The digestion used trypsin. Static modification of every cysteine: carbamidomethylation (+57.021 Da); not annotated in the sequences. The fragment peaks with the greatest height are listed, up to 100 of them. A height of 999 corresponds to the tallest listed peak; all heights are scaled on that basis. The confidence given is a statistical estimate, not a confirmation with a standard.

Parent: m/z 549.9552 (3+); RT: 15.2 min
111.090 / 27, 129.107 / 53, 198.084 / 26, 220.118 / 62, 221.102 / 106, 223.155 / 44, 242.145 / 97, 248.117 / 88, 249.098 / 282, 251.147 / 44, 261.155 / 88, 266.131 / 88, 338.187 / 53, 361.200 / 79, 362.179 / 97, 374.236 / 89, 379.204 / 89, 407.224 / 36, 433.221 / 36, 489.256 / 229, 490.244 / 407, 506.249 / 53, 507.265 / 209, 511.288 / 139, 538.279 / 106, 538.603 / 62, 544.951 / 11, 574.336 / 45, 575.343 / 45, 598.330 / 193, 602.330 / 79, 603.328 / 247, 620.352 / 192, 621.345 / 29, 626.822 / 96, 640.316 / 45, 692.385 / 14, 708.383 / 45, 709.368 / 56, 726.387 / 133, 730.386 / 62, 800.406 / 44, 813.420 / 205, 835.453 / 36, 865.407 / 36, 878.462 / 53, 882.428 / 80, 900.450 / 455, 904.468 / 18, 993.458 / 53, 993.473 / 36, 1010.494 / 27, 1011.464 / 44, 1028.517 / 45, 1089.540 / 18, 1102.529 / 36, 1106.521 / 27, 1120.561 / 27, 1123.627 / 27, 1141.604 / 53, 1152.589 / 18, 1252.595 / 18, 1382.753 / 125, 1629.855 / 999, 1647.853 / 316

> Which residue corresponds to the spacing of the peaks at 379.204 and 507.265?
It works out to 128.061, which fits glutamine (Q) (residue mass 128.059).

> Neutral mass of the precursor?
Taking the proton mass 1.00728 off the m/z and then multiplying by 3 gives 1646.844 Da.

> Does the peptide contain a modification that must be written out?
Nope.

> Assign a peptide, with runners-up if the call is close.
1. QHLQIQSSQSHLNK (99%)

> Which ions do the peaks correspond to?
900.450 -> y8+; 490.244 -> b4-NH3+; 1647.853 -> parent+; 249.098 -> b2-NH3+; 603.328 -> b5-NH3+; 489.256 -> b4-H2O+; 507.265 -> b4+; 813.420 -> y7+; 598.330 -> y5+; 620.352 -> b5+; 511.288 -> y4+; 726.387 -> y6+; 1382.753 -> y12+; 362.179 -> b3-NH3+; 242.145 -> int(LQ); 626.822 -> y11-NH3++; 379.204 -> b3+; 374.236 -> y3+; 261.155 -> y2+; 248.117 -> b2-H2O+; 266.131 -> b2+; 882.428 -> y8-H2O+; 361.200 -> b3-H2O+; 602.330 -> b5-H2O+; 730.386 -> b6-H2O+; 709.368 -> y6-NH3+; 1141.604 -> y10+; 338.187 -> int(SHL); 506.249 -> y9-NH3++; 1028.517 -> y9+; 708.383 -> y6-H2O+; 1011.464 -> y9-NH3+; 223.155 -> int(HL-CO); 251.147 -> int(HL); 407.224 -> y7++; 835.453 -> b7+; 621.345 -> b5+ iso1; 1010.494 -> y9-H2O+; 1120.561 -> b10-NH3+; 1123.627 -> y10-H2O+; 904.468 -> b8-H2O+; 1252.595 -> y11-NH3+

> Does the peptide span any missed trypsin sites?
No, none.

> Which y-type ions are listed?
y2, y3, y4, y5, y6, y7, y8, y9, y10 and y12.

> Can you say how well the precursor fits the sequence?
Computed m/z 549.9569, giving -3.1 ppm error.